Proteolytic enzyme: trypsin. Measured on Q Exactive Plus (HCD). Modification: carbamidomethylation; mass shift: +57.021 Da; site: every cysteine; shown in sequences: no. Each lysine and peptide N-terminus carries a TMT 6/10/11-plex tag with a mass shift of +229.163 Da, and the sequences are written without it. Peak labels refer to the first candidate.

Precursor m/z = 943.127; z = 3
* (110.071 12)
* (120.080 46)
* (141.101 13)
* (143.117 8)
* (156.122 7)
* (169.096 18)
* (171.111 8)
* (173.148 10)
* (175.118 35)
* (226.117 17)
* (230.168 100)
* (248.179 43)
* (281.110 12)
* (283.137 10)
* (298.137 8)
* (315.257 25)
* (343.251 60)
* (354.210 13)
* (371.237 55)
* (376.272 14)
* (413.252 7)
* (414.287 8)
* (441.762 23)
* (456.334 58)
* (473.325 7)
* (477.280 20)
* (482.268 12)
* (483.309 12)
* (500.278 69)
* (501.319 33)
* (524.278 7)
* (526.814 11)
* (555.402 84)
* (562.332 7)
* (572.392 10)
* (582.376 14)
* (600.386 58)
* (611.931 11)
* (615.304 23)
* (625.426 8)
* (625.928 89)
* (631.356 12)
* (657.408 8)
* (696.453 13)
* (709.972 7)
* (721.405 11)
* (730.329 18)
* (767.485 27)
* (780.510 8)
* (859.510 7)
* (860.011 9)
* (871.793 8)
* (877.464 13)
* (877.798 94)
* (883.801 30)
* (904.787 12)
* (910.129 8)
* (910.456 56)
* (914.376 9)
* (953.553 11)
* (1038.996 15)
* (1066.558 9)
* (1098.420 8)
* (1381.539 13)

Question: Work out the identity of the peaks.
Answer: 175.118 (y1), 371.237 (y3), 500.278 (y4), 615.304 (y5), 730.329 (y6), 343.251 (b1), 456.334 (b2), 555.402 (b3), 780.510 (b5), 625.928 (b7(2+)), 709.972 (b9(2+)), 767.485 (b10(2+)), 354.210 (y3-17), 482.268 (y4-18), 914.376 (y8-98), 859.510 (b12-98(2+)), 315.257 (a1), 910.456 (p-98(3+)), 141.101 (internal PA-28), 169.096 (internal PA), 226.117 (internal PQ), 696.453 (internal PQIK), 230.168 (whole tag), 860.011 (b12-98(2+)+i)

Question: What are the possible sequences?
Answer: IIVPQIKPADS[+79.9663]DS[+79.9663]DDDEPVR - near certain, 99%

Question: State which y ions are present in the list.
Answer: y1, y3, y4, y5 and y6.

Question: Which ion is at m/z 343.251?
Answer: Assignment for m/z 343.251: b1, i.e. the first residue (I), charge 1+.